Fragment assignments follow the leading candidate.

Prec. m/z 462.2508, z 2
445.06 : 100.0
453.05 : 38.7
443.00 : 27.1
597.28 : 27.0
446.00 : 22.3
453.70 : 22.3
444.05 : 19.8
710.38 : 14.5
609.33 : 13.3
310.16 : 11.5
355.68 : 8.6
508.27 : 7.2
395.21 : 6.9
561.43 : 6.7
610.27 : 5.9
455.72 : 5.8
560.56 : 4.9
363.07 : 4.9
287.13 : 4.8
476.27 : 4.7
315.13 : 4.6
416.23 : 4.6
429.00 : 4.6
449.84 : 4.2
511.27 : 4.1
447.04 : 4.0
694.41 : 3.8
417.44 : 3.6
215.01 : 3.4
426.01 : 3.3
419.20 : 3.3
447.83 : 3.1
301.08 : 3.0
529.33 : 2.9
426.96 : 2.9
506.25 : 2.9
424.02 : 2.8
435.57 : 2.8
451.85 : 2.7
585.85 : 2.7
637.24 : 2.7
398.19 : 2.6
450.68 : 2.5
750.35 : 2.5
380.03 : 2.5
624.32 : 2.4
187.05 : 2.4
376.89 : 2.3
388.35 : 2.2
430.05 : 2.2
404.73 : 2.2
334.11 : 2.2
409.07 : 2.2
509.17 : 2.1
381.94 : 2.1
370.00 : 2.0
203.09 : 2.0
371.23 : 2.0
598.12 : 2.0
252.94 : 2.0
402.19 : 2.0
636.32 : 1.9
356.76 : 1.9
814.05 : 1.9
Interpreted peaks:
395.21,y(3) +YGR
508.27,y(4) +I
609.33,y(5) +T
315.13,b(4)
416.23,b(5) +T
529.33,b(6) +I
398.19,b(5)-H2O
511.27,b(6)-H2O
287.13,a(4)
453.05,precursor-H2O++
509.17,y(4) isotope
610.27,y(5) isotope
Potential peptides:
1. GSGLTIYGR | very likely, 90%
Formula: C40H66N12O13; Monoisotopic mass: 922.4872 Da; Explained intensity: 20%; Bonds covered: 3 of 8; Observed mass: 922.487 Da; Stretches of unproven order: G1-L4, Y7-R9

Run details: Digestion was done with trypsin. Precursor fragmentation: CID. MS2 resolution: low (0.5 m/z tolerance).